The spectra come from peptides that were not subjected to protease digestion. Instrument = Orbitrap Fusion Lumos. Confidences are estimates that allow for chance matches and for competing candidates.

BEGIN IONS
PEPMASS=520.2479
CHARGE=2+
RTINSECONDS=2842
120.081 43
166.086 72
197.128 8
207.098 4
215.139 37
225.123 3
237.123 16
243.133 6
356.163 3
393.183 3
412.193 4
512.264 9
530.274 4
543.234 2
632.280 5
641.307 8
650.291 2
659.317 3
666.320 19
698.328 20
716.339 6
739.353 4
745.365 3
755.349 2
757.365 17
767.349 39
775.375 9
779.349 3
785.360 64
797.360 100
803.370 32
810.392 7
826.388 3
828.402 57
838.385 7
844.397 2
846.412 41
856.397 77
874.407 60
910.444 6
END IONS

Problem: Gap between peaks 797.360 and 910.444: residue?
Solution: The match is leucine or isoleucine (L/I): gap 113.084, residue mass 113.084.

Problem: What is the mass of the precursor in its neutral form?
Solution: Neutral mass: 1038.481 Da; formula: (m/z − 1.00728) × 2.

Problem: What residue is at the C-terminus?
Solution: Phenylalanine [F].

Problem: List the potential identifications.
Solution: EIMREGSAF - 99%

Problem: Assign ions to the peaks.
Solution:
imm F 120.081
y1 166.086
a2 215.139
b2-H2O 225.123
y2 237.123
b2 243.133
b3-H2O 356.163
b7-H2O++ 393.183
b4-H2O 512.264
b4 530.274
b5-H2O 641.307
b5 659.317
y6 666.320
b6-H2O 698.328
b6 716.339
a7 775.375
y7-H2O 779.349
b7-H2O 785.360
y7 797.360
b7 803.370
a8 846.412
b8-H2O 856.397
b8 874.407
y8 910.444

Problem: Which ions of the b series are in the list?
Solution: b2, b4, b5, b6, b7 and b8.

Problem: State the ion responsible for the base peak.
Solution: At m/z 797.360 the ion is y7, which denotes the last 7 residues (MREGSAF), charge 1+.

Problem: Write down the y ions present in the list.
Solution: y1, y2, y6, y7 and y8.